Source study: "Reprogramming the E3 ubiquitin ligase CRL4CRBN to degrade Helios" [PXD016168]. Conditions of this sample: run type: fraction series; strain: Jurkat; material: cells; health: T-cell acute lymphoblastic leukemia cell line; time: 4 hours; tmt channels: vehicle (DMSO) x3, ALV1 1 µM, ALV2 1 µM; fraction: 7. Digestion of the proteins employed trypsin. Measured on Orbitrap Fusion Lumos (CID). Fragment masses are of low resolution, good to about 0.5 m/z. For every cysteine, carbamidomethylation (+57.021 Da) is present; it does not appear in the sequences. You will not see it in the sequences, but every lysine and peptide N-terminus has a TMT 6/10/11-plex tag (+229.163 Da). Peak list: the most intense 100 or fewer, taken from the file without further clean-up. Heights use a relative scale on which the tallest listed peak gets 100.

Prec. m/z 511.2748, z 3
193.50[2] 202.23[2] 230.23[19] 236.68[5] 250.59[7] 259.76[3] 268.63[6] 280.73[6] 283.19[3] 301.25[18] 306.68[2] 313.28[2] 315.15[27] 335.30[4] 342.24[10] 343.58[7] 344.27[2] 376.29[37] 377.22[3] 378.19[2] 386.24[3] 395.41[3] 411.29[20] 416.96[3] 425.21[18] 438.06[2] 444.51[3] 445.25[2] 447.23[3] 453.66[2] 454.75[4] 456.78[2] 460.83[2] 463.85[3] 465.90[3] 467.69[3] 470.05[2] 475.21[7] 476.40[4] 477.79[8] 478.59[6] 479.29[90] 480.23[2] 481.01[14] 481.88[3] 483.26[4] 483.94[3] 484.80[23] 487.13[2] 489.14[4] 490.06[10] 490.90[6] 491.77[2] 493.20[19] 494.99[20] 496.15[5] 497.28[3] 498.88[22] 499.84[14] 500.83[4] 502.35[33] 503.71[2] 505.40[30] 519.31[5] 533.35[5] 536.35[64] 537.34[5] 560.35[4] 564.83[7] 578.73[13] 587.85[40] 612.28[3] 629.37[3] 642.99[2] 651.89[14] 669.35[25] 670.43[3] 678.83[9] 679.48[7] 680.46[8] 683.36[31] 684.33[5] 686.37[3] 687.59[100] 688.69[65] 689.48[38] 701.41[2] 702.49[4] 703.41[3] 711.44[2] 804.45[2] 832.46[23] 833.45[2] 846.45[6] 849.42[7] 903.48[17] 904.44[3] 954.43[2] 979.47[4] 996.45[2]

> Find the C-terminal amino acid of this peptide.
Lysine, K.

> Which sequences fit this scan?
RNEGYFCK
Probability correct: 0.99
Could also be: nothing close

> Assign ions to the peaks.
536.35 y2; 376.29 y1; 683.36 y3; 505.40 prec-H2O+++; 315.15 b3++; 669.35 b4-NH3; 832.46 b5-NH3; 498.88 b6++; 425.21 b5++; 903.48 y5; 578.73 b7++; 342.24 y3++; 849.42 b5; 846.45 y4; 519.31 y2-NH3; 537.34 y2 iso1; 684.33 y3 iso1; 483.26 b2-NH3; 629.37 b3; 686.37 b4; 670.43 b4-NH3 iso1; 377.22 y1 iso1; 904.44 y5 iso1; 386.24 b1; 996.45 b6; 833.45 b5-NH3 iso1

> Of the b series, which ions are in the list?
b1, b3, b4, b5, b6 and b7.